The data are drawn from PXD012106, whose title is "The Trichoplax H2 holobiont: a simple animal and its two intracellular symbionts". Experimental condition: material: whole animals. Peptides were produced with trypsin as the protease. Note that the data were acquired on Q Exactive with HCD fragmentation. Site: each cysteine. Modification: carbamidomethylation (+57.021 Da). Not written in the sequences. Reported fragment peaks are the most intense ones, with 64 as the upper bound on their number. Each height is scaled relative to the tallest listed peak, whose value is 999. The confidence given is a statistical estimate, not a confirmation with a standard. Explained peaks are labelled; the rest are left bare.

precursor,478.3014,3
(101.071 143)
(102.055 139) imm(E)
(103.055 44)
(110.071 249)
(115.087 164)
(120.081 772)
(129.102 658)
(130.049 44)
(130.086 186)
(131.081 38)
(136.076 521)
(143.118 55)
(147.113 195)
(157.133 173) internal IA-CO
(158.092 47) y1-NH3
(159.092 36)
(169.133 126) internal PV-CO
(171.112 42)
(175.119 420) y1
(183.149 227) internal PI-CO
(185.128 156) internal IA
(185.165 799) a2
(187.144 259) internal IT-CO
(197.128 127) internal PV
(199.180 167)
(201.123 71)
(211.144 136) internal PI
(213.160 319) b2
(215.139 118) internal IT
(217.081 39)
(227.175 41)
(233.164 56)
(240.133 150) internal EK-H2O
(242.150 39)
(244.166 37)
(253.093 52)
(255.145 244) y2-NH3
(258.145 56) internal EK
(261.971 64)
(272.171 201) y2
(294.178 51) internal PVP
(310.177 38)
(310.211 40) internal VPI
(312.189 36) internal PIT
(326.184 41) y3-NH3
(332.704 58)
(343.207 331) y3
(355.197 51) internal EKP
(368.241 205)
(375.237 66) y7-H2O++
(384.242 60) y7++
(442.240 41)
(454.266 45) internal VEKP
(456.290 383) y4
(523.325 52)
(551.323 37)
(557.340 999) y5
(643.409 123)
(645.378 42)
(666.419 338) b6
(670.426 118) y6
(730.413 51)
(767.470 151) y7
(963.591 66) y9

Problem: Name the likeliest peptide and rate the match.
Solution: LVEKPVPITIAPR - 0.99

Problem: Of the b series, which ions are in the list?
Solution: b2 and b6.